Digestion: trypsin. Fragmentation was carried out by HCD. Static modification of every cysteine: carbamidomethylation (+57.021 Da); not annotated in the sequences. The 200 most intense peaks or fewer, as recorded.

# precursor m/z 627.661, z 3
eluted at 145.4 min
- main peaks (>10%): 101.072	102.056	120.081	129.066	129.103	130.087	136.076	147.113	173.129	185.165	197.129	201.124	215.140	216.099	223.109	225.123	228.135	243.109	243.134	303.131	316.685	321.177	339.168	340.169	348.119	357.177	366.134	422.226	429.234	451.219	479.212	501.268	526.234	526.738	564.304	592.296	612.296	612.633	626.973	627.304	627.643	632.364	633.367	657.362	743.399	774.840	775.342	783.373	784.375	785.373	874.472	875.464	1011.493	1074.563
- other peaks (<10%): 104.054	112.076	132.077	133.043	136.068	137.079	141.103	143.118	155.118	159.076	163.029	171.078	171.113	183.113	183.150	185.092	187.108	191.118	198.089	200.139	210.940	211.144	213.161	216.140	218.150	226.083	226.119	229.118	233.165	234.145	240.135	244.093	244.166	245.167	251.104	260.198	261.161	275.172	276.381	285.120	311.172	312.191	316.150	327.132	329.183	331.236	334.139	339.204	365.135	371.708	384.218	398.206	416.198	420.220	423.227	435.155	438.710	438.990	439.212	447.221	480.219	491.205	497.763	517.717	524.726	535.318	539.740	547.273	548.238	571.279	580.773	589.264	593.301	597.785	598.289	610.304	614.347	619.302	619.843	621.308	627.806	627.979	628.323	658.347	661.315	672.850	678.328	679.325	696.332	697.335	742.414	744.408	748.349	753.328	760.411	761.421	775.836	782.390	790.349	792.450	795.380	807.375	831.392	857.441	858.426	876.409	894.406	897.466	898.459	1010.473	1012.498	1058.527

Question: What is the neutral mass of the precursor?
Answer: In daltons, 1879.961, from (m/z − 1.00728) × 3.

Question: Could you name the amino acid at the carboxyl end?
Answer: Lysine, written K.

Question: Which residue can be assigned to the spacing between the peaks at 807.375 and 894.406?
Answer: A gap of 87.031 fits serine (S), residue mass 87.032.

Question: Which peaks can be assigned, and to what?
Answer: y6 (632.364) | y1 (147.113) | y8 (874.472) | imm Y (136.076) | y6 13C (633.367) | y1-H2O (129.103) | y1-NH3 (130.087) | b3 (366.134) | y7-NH3 (743.399) | y4 (422.226) | a2 (223.109) | y6++ (316.685) | b5 (592.296) | imm Q (101.072) | int(SDLL) (429.234) | y3 (321.177) | y10 (1074.563) | a4 (451.219) | b4 (479.212) | b3-H2O (348.119) | int(SQS) (303.131) | a5 (564.304) | y5 (535.318) | b2 (251.104) | b7 (807.375) | int(SDL) (316.150) | b6 (679.325) | b5 13C (593.301) | int(SQS-H2O) (285.120) | y8-NH3 (857.441) | y2 (234.145) | b6-H2O (661.315) | y4 13C (423.227) | y7-H2O++ (371.708) | b8-H2O (876.409) | int(PLT) (312.191) | int(LSQ) (329.183) | y6-H2O (614.347) | b7-NH3 (790.349) | b8 (894.406) | int(QPL) (339.204) | y7 (760.411) | b4 13C (480.219) | y7-NH3 13C (744.408) | y7 13C (761.421) | y7-H2O (742.414) | imm Y 13C (137.079) | int(LSQ-H2O) (311.172)

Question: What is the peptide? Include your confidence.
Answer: YSDLLSQSLNQPLTSSK, probability 99%

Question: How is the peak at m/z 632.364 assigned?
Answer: The identity of the m/z 632.364 peak is y6: the last 6 residues (PLTSSK), charge 1+.

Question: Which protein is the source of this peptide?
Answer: Helicase SRCAP (SRCAP, Q6ZRS2), residues 243 to 259.

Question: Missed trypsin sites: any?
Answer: Count: 0.